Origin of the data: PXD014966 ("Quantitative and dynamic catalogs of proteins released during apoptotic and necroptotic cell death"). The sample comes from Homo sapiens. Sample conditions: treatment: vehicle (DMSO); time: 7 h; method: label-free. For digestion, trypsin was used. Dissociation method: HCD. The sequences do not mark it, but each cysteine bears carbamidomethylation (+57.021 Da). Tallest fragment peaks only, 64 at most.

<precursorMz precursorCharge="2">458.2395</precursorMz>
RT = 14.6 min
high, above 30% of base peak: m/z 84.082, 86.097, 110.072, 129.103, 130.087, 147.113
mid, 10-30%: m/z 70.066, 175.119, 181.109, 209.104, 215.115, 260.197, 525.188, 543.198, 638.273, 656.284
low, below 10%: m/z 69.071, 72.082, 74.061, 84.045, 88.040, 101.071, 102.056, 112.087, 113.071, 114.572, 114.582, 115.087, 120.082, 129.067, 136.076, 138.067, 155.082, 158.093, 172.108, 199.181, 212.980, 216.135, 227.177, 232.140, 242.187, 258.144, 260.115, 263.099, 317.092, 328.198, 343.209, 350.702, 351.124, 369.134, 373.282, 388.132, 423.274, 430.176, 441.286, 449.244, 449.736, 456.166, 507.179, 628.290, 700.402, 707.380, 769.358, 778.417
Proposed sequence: HACSSIIK, probability 0.99
Modifications: only the fixed ones; Chemical formula: C38H66N12O12S; Theoretical neutral mass: 914.4644 Da; Error: +0.1 ppm; Matched intensity: 72%; Backbone bonds with an ion: 7 of 7; Taxon: Homo sapiens; Order taken from the database: none
Labelled peaks:
Imm-K-NH3	84.082
Imm-L/I	86.097
Imm-H	110.072
y1-H2O	129.103
y1-NH3	130.087
y1	147.113
a2	181.109
int II-CO	199.181
b2	209.104
int II	227.177
y2-H2O	242.187
y2	260.197
b5-H2O++	263.099
b3-H2O	351.124
b3	369.134
y3	373.282
b4	456.166
b5-H2O	525.188
b5	543.198
a6	628.290
b6-H2O	638.273
b6	656.284
y6	707.380
b7	769.358
y7	778.417